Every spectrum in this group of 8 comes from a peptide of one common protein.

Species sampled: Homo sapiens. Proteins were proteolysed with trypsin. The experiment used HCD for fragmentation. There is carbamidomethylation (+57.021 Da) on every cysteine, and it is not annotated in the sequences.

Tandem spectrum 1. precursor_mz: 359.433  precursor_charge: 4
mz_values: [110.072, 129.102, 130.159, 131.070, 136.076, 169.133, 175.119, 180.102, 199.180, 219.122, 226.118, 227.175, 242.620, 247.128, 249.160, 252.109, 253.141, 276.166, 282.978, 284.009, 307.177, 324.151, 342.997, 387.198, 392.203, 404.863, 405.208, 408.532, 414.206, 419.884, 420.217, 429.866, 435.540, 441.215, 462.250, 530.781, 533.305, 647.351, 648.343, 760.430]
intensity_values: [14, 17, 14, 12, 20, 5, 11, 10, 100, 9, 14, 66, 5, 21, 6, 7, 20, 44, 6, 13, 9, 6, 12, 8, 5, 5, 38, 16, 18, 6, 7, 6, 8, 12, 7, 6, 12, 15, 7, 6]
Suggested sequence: LM[+15.9949]NHYINKETR (very strong)
Fragment assignments: 110.07 [imm. H] | 136.08 [imm. Y] | 175.12 [y1] | 276.17 [y2] | 387.20 [y3-H2O] | 392.20 [y9+++] | 405.21 [y3] | 441.22 [y10+++] | 462.25 [y7++] | 530.78 [y8++] | 533.31 [y4] | 647.35 [y5] | 760.43 [y6]

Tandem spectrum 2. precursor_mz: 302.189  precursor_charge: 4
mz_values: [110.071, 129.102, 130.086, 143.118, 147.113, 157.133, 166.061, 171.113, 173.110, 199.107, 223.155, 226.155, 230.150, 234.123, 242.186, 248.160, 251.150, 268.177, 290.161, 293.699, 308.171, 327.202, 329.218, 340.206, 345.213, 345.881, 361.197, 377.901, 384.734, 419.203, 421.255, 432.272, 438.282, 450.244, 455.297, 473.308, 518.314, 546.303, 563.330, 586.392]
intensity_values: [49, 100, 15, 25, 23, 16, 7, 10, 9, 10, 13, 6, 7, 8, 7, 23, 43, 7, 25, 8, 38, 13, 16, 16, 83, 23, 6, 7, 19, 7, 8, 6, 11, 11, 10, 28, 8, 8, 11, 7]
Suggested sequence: GLHLQALKPTK (very strong)
Fragment assignments: 110.07 [imm. H] | 129.10 [y1-H2O] | 130.09 [y1-NH3] | 143.12 [a2] | 147.11 [y1] | 171.11 [b2] | 173.11 [y3++] | 199.11 [internal-PT] | 223.16 [internal-LH-CO] | 226.16 [internal-KP] | 230.15 [y2-H2O] | 242.19 [internal-LK] | 248.16 [y2] | 251.15 [internal-LH] | 290.16 [b3-H2O] | 293.70 [y5++] | 308.17 [b3] | 327.20 [y3-H2O] | 329.22 [y6++] | 345.21 [y3] | 345.88 [y9+++] | 384.73 [y7-NH3++] | 421.26 [b4] | 450.24 [internal-HLQA] | 455.30 [y4-H2O] | 473.31 [y4] | 518.31 [y9++] | 586.39 [y5]

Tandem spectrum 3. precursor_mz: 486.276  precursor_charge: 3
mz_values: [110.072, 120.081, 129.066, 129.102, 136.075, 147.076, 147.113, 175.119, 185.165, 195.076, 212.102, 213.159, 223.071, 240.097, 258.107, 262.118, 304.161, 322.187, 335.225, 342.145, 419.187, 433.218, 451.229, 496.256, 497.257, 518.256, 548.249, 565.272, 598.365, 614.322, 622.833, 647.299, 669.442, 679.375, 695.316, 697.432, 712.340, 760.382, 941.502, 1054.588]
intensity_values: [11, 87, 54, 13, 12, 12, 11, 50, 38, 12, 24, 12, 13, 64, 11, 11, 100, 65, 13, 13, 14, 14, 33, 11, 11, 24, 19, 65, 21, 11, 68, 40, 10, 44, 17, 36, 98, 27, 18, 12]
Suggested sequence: VLQRTVIEVDER (very strong)
Fragment assignments: 175.12 [y1] | 185.17 [a2] | 213.16 [b2] | 304.16 [y2] | 419.19 [y3] | 518.26 [y4] | 598.37 [b5] | 614.32 [y10-NH3++] | 622.83 [y10++] | 647.30 [y5] | 669.44 [a6] | 679.38 [y11++] | 697.43 [b6] | 760.38 [y6]

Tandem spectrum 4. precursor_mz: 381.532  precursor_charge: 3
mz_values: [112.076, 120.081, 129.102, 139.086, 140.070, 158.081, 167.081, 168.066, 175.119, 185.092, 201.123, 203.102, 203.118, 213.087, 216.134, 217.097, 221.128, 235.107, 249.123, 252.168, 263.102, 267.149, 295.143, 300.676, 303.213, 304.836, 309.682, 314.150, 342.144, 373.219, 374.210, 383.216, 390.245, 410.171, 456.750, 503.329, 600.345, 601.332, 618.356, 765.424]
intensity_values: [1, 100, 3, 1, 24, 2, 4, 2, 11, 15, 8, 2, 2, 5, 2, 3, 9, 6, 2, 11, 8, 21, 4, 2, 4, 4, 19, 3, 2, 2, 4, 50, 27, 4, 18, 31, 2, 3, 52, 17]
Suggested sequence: ETFFN[+0.9840]LSKR (very strong)
Fragment assignments: 120.08 [imm. F] | 175.12 [y1] | 201.12 [internal-LS] | 203.10 [a2] | 213.09 [b2-H2O] | 216.13 [internal-SK] | 221.13 [internal-TF-CO] | 235.11 [internal-FN[+0.9840]-CO] | 249.12 [internal-TF] | 252.17 [y4++] | 263.10 [internal-FN[+0.9840]] | 267.15 [internal-FF-CO] | 295.14 [internal-FF] | 300.68 [y5-H2O++] | 303.21 [y2] | 304.84 [y7+++] | 309.68 [y5++] | 373.22 [y3-NH3] | 374.21 [y6-H2O++] | 383.22 [y6++] | 390.25 [y3] | 410.17 [internal-FFN[+0.9840]] | 456.75 [y7++] | 503.33 [y4] | 600.35 [y5-H2O] | 601.33 [y5-NH3] | 618.36 [y5] | 765.42 [y6]

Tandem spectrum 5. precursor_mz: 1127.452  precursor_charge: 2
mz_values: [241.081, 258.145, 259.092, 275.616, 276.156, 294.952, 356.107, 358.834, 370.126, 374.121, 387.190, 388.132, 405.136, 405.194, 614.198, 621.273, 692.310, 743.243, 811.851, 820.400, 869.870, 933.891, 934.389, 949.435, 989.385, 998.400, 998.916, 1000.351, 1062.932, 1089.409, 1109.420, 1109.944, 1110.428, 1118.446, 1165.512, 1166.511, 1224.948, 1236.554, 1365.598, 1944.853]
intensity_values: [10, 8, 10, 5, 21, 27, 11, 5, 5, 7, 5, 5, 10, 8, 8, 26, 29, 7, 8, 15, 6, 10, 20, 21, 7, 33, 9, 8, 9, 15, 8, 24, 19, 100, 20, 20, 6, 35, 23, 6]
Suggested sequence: EEEEDEQEASEEKASEEEK (very strong)
Fragment assignments: 241.08 [b2-H2O] | 258.15 [y2-H2O] | 259.09 [b2] | 276.16 [y2] | 356.11 [internal-EED-H2O] | 370.13 [b3-H2O] | 374.12 [internal-EED] | 387.19 [y3-H2O] | 388.13 [b3] | 405.19 [y3] | 614.20 [b5-H2O] | 621.27 [y5] | 692.31 [y6] | 743.24 [b6-H2O] | 811.85 [y14++] | 820.40 [y7] | 933.89 [y16++] | 934.39 [y16++ M+1] | 949.44 [y8] | 998.40 [y17++] | 1000.35 [b8-H2O] | 1062.93 [y18++] | 1118.45 [precursor-H2O++] | 1165.51 [y10] | 1166.51 [y10 M+1] | 1236.55 [y11] | 1365.60 [y12]

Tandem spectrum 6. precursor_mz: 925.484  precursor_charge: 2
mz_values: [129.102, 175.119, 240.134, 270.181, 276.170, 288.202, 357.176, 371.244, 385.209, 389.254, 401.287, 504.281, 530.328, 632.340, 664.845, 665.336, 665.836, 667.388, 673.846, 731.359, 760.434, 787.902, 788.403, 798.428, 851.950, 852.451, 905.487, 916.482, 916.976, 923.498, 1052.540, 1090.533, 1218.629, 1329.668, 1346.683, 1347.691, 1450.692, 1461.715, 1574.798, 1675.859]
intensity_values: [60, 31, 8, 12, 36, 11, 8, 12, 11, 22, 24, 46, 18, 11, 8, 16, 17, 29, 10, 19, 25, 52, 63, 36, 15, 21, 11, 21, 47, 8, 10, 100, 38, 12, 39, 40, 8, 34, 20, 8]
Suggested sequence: FKLDQKYEMHELLR (very strong)
Fragment assignments: 175.12 [y1] | 276.17 [b2] | 288.20 [y2] | 357.18 [internal-LDQ] | 371.24 [b3-H2O] | 389.25 [b3] | 401.29 [y3] | 504.28 [b4] | 530.33 [y4] | 632.34 [b5] | 664.85 [y10-H2O++] | 665.34 [y10-NH3++] | 665.84 [y10-NH3++ M+1] | 667.39 [y5] | 673.85 [y10++] | 731.36 [y11++] | 760.43 [b6] | 787.90 [y12++] | 788.40 [y12++ M+1] | 798.43 [y6] | 851.95 [y13++] | 852.45 [y13++ M+1] | 905.49 [b7-H2O] | 916.48 [precursor-H2O++] | 916.98 [precursor-NH3++] | 923.50 [b7] | 1052.54 [b8] | 1090.53 [y8] | 1218.63 [y9] | 1329.67 [y10-NH3] | 1346.68 [y10] | 1347.69 [y10 M+1] | 1461.72 [y11] | 1574.80 [y12] | 1675.86 [b13]

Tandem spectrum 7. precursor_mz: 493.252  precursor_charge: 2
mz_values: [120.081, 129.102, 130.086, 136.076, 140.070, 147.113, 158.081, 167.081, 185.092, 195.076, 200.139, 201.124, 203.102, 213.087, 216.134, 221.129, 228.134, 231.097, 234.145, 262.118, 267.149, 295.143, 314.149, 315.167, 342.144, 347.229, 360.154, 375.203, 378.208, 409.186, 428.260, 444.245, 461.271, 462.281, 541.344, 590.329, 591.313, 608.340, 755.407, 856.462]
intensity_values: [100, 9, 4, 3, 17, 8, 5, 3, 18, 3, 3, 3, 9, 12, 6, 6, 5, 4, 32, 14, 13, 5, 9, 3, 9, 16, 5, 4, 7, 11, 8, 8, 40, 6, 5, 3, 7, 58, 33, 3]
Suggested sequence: ETFFNLSK (very strong)
Fragment assignments: 120.08 [imm. F] | 129.10 [y1-H2O] | 130.09 [y1-NH3] | 147.11 [y1] | 200.14 [internal-NL-CO] | 201.12 [internal-LS] | 203.10 [a2] | 213.09 [b2-H2O] | 216.13 [y2-H2O] | 228.13 [internal-NL] | 231.10 [b2] | 234.15 [y2] | 262.12 [internal-FN] | 267.15 [internal-FF-CO] | 295.14 [internal-FF] | 315.17 [internal-NLS] | 347.23 [y3] | 360.15 [b3-H2O] | 375.20 [internal-FNL] | 378.21 [y6++] | 409.19 [internal-FFN] | 444.25 [y4-NH3] | 461.27 [y4] | 590.33 [y5-H2O] | 591.31 [y5-NH3] | 608.34 [y5] | 755.41 [y6] | 856.46 [y7]

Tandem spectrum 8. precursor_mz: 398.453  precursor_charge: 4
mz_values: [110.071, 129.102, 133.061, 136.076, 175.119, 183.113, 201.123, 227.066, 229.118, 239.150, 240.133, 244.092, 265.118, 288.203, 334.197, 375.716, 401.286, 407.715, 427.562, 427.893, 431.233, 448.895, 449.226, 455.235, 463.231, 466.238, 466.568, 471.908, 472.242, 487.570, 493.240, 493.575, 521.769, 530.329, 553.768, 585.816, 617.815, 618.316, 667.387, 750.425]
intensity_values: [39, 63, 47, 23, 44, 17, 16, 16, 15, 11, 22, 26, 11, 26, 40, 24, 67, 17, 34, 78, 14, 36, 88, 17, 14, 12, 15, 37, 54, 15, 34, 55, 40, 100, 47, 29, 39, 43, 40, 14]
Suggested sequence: LDQKYEM[+15.9949]HELLR (very strong)
Fragment assignments: 110.07 [imm. H] | 136.08 [imm. Y] | 175.12 [y1] | 201.12 [a2] | 229.12 [b2] | 244.09 [internal-DQ] | 288.20 [y2] | 334.20 [y5++] | 375.72 [y6-CH4SO++] | 401.29 [y3] | 407.72 [y6++] | 463.23 [y7-H2O++] | 493.24 [y11+++] | 493.58 [y11+++ M+1] | 521.77 [y8-CH4SO++] | 530.33 [y4] | 553.77 [y8++] | 585.82 [y9-CH4SO++] | 617.82 [y9++] | 618.32 [y9++ M+1] | 667.39 [y5] | 750.43 [y6-CH4SO]

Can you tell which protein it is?
Protein Z-dependent protease inhibitor (SERPINA10, Q9UK55).

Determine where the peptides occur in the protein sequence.
EEEEDEQEASEEKASEEEK (47-65), GLHLQALKPTK (127-137), ETFFNLSK (176-183), ETFFNLSKR (176-184), LMNHYINKETR (204-214), FKLDQKYEMHELLR (340-353), LDQKYEMHELLR (342-353), VLQRTVIEVDER (382-393).

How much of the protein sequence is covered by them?
They account for 76 of the protein's 444 residues (17%).